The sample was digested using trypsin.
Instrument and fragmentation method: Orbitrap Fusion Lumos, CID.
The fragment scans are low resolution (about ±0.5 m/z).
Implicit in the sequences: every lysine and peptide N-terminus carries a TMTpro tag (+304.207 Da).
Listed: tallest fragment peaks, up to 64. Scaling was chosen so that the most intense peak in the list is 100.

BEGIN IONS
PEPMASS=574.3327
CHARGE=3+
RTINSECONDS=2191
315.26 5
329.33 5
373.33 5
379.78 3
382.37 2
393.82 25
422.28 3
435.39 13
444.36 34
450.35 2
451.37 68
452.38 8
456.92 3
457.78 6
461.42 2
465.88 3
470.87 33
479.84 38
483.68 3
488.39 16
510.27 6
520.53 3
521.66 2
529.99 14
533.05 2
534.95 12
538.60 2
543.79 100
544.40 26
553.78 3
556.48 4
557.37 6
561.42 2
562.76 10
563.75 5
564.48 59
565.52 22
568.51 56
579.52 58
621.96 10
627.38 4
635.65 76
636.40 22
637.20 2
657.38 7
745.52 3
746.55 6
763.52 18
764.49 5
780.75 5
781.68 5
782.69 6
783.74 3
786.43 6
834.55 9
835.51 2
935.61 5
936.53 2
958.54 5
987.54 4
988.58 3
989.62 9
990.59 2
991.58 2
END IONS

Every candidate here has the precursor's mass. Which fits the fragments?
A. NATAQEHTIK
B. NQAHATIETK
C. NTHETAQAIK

NTHETAQAIK, listed as C. b and y ions with a match: 7 for A, 4 for B and 18 for C.

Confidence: near certain, 99%
Peak annotations:
393.82	b4^2
435.39	b5-H2O^2 or y9^3
444.36	b5^2
451.37	y1
452.38	y1 M+1
470.87	b6-H2O^2
479.84	b6^2
533.05	y7^2
534.95	b7-H2O^2
543.79	b7^2
564.48	y2
565.52	y2 M+1
568.51	precursor-H2O^3
579.52	b8^2
635.65	y3 or b9^2
657.38	b3
745.52	y4-H2O
746.55	y4-NH3
763.52	y4
764.49	y4 M+1
786.43	b4
834.55	y5
835.51	y5 M+1
935.61	y6
936.53	y6 M+1
958.54	b6